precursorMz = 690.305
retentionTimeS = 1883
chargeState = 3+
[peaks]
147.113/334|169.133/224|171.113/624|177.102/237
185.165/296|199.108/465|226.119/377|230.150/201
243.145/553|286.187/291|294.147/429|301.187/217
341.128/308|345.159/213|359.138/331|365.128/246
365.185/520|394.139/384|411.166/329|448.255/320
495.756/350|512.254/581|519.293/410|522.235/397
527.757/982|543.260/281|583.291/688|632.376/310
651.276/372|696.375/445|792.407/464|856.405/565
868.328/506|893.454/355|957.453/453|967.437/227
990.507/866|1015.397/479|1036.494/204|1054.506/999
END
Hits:
#1 KNC(triox)KEC(cam)GFPTC(cam)LAFAM(ox)K	30%
Observed mass: 2067.893 Da
Peak identities: 147.113 (y1), 294.147 (y2), 365.185 (y3), 512.254 (y4), 583.291 (y5), 696.375 (y6), 856.405 (y7), 957.453 (y8), 1054.506 (y9), 527.757 (y9++), 243.145 (b2), 394.139 (b3), 522.235 (b4), 651.276 (b5), 868.328 (b7), 1015.397 (b8), 230.150 (y2-CH4SO), 301.187 (y3-CH4SO), 448.255 (y4-CH4SO), 519.293 (y5-CH4SO), 632.376 (y6-CH4SO), 792.407 (y7-CH4SO), 893.454 (y8-CH4SO), 990.507 (y9-CH4SO), 1036.494 (y9-H2O), 495.756 (y9-CH4SO++), 226.119 (b2-NH3), 171.113 (internal PT-CO), 199.108 (internal PT), 341.128 (internal PTC(cam)-H2O), 345.159 (internal C(cam)LA), 359.138 (internal PTC(cam)), 365.128 (internal C(cam)GF), 543.260 (internal PTC(cam)LA)

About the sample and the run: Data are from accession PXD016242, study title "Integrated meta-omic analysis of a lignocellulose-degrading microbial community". Sample details: organism: SEM1b microbial consortium (Ruminiclostridium thermocellum, Coprothermobacter proteolyticus, Methanothermobacter thermautotrophicus and others); material: cells from culture; medium: spruce cellulose medium; time: 23 h. Protease for the digest: trypsin. Fragment spectra were generated by HCD and measured on Q Exactive.